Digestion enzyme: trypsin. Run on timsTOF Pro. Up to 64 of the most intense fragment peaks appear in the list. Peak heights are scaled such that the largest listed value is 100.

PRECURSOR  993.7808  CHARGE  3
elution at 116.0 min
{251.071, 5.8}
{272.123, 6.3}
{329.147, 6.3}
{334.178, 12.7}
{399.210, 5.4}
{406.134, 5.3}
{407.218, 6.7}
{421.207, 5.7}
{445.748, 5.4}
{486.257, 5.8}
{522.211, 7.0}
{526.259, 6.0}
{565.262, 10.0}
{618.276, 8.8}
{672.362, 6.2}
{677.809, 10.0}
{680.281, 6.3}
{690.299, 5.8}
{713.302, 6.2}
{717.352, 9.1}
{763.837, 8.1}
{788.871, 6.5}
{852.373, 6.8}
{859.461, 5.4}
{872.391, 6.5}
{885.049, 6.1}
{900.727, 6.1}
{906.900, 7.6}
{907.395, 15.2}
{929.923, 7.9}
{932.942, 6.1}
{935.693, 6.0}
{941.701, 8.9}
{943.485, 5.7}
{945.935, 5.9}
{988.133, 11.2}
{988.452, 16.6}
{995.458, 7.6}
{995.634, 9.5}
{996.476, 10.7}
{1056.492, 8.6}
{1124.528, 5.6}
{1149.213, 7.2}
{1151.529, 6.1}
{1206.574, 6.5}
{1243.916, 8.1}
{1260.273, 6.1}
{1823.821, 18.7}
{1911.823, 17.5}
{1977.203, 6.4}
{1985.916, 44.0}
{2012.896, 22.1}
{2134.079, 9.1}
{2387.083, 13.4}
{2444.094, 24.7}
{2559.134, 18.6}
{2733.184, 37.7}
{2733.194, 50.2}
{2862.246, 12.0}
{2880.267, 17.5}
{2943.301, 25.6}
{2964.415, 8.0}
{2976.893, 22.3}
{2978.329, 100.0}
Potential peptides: no confident match
Precursor neutral mass: 2978.321 Da